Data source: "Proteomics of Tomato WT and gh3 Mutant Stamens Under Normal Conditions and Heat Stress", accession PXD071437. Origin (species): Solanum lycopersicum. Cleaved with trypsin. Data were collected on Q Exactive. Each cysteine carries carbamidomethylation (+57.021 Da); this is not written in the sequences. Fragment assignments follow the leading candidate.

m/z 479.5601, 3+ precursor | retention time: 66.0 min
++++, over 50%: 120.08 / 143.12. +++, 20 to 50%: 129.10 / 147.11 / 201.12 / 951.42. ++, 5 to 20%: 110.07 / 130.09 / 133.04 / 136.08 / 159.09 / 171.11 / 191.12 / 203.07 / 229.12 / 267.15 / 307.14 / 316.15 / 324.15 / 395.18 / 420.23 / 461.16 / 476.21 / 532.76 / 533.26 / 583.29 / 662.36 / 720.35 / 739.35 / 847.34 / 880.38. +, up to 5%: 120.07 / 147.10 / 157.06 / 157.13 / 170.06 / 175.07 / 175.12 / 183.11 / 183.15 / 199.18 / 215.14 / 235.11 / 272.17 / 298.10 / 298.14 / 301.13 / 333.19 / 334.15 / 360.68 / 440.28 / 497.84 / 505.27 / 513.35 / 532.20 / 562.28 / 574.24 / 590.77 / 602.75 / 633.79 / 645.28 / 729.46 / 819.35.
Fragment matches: 147.11 (y1), 307.14 (y2), 420.23 (y3), 583.29 (y4), 720.35 (y5), 360.68 (y5^2), 880.38 (y6), 951.42 (y7), 476.21 (y7^2), 532.76 (y8^2), 633.79 (y10^2), 171.11 (b2), 129.10 (y1-H2O), 130.09 (y1-NH3), 143.12 (a2), 175.07 (internal SD-CO), 183.11 (internal LS-H2O), 201.12 (internal LS), 203.07 (internal SD), 229.12 (internal DL), 298.10 (internal CH), 301.13 (internal HY), 316.15 (internal LSD), 461.16 (internal CHY), 532.20 (internal ACHY), 110.07 (Imm-H), 133.04 (Imm-C(cam)), 136.08 (Imm-Y), 533.26 (y8^2 M+1)
Sequence: GLSDLACHYLCK
Reliability: 99%
Monoisotopic mass: 1435.6588 Da
Error: -0.2 ppm
Cleavages seen: 9 of 11
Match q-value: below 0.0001
Protein: T-complex protein 1 subunit gamma (LOC101246428, A0A3Q7GLM4)
Position in protein: 295-306
Precursor neutral mass: 1435.658 Da
Stretches of unproven order: G1-L2, S3-D4